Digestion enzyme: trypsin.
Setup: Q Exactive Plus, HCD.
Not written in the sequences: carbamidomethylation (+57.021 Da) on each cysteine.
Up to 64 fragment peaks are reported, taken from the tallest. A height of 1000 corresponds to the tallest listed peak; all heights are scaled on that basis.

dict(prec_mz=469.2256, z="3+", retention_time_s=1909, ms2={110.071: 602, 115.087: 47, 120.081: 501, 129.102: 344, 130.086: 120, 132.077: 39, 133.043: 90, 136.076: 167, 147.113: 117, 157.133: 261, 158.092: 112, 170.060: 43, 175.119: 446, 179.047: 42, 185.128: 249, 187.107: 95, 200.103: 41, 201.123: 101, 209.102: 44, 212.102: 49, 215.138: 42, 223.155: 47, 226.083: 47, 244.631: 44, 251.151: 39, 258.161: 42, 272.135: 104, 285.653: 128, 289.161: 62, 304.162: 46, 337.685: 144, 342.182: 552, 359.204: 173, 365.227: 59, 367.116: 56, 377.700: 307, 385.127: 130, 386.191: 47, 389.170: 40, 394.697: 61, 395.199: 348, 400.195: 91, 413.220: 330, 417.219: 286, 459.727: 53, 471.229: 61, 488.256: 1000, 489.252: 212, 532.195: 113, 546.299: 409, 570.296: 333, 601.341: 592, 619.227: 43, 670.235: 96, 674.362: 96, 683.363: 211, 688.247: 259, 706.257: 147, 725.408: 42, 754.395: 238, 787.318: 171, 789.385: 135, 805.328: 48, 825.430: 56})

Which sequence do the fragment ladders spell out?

The precursor ion (m/z 469.2256, charge 3+) has a neutral mass of 1404.655 Da.

Starting from water plus a proton (19.018), the y series reads from the C-terminus:
y1 175.119: +156.101 = R
y2 289.161: +114.042 = N
y3 417.219: +128.058 = Q
y4 488.256: +71.037 = A
y5 601.341: +113.085 = L/I
End of the y ladder to MH+: 804.32 = an unread stretch

We read the b series from the N-terminus, starting from a proton (1.007):
b 385.127: +384.120 = an unread stretch
b 532.195: +147.068 = F
b 619.227: +87.032 = S
b 706.257: +87.030 = S
b 805.328: +99.071 = V

These steps get as far as [gap 384.120]FSSVLAQNR, leaving the gaps open. Mass does not tell L from I, so L stands for either.

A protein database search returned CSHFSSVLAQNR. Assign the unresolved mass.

C(cam)SH weighs 384.122, for the gap of 384.120.
Calculated mass 1404.657 Da; observed 1404.655 Da.

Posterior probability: 99%
Fragment ions: y1 = 175.119, y2 = 289.161, y3 = 417.219, y4 = 488.256, y4 2+ = 244.631, y5 = 601.341, b3 = 385.127, b4 = 532.195, b5 = 619.227, b6 = 706.257, b7 = 805.328, y1-NH3 = 158.092, y2-NH3 = 272.135, y3-NH3 = 400.195, y4-NH3 = 471.229, b3-H2O = 367.116, b6-H2O = 688.247, b7-H2O = 787.318, a1 = 133.043, internal LA-CO = 157.133, internal LA = 185.128, internal SV = 187.107, internal AQ = 200.103, H immonium = 110.071, F immonium = 120.081